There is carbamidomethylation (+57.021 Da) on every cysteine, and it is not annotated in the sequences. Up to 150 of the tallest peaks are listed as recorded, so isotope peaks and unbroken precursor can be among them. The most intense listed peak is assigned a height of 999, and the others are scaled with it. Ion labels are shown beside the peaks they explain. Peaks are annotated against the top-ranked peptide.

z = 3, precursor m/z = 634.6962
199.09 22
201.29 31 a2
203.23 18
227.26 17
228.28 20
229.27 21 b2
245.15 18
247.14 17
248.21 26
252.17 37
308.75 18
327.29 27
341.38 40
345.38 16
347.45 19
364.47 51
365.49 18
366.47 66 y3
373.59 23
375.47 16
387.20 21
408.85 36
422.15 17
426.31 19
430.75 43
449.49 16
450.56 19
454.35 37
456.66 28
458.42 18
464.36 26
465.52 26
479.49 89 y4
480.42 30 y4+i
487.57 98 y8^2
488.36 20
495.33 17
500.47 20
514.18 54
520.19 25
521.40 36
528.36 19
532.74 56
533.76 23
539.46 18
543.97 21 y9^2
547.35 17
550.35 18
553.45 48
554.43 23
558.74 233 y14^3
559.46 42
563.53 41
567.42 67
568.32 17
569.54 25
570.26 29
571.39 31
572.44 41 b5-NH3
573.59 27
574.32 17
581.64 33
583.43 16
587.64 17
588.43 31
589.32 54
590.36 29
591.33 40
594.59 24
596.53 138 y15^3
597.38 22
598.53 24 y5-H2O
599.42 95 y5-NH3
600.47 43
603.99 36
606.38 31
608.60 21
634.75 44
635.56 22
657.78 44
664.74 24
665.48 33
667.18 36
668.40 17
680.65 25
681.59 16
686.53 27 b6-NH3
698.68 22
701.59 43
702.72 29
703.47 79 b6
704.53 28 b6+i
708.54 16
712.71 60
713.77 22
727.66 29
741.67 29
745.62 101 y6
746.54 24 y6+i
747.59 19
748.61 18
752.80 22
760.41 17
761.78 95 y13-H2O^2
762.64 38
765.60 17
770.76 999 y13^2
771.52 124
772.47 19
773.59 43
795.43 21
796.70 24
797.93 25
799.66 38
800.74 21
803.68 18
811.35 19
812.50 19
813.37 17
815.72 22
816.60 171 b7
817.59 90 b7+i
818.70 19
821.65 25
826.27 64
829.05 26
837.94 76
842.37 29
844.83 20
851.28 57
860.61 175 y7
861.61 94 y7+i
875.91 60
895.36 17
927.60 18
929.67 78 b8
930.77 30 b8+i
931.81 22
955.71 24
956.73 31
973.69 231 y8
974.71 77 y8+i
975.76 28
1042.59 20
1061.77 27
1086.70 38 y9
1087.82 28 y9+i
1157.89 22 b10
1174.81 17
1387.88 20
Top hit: DLK[+6.0201]PENLLLDEHLNVK[+6.0201] (99%)
Mods: a heavy SILAC label on K3 and a heavy SILAC label on K16 | Formula: C72[13C]12H140N22O27 | Calculated monoisotopic mass: 1901.0661 Da | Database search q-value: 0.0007 | Species: Saccharomyces cerevisiae | Neutral mass: 1901.067 Da

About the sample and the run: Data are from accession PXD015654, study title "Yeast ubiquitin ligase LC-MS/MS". Sample from Saccharomyces cerevisiae. The study screens for substrates of the yeast ubiquitin ligase Hrt3 (F-box subunit of the SCF complex) by combining SILAC quantitative proteomics with Hrt3 overexpression and knockout. Light- and heavy-labelled cultures are mixed, and ubiquitin conjugates or total lysates are separated by SDS-PAGE into gel slices for LC-MS/MS. Experimental condition: material: cells; medium: synthetic complete medium (SILAC light/heavy); time: early logarithmic phase. The protein sample was treated with trypsin for digestion. Acquired on LTQ Orbitrap Velos with CID. Expect fragment mass errors of up to 0.5 m/z.